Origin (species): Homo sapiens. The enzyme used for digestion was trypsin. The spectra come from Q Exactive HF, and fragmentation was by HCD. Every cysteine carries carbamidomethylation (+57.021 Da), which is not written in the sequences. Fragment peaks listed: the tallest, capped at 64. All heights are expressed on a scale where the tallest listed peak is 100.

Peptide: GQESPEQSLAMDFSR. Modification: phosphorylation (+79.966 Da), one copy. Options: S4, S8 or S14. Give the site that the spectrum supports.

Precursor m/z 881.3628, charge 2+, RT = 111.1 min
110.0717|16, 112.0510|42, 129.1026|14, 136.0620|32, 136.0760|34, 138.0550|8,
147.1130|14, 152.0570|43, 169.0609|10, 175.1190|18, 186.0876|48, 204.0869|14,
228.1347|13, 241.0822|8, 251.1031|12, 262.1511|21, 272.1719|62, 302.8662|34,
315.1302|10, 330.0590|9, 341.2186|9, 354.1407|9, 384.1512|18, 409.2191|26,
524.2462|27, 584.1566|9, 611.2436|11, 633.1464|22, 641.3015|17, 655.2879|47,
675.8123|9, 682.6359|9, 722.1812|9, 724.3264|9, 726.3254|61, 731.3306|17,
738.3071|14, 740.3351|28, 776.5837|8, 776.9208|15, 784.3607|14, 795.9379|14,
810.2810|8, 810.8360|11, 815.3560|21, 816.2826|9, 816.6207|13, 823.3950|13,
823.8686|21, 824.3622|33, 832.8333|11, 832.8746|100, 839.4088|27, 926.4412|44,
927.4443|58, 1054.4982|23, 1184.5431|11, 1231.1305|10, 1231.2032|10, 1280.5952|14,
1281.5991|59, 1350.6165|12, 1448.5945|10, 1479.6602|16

S4 is the site: GQES[+79.9663]PEQSLAMDFSR. The site that agrees with y8+ at 926.4412, y9+ at 1054.4982 and y11+ at 1280.5952 is S4 and not S8. ion(s): y5+ at 655.2879, y6+ at 726.3254 and y8+ at 926.4412 | fits: S4 | does not fit: S14.

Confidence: 99%
Marked peaks: 175.1190 [y1+]; 262.1511 [y2+]; 409.2191 [y3+]; 524.2462 [y4+]; 655.2879 [y5+]; 726.3254 [y6+]; 839.4088 [y7+]; 926.4412 [y8+]; 1054.4982 [y9+]; 1280.5952 [y11+]; 186.0876 [b2+]; 315.1302 [b3+]; 169.0609 [b2-NH3+]; 384.1512 [b4-H3PO4+]; 738.3071 [b7-H3PO4+]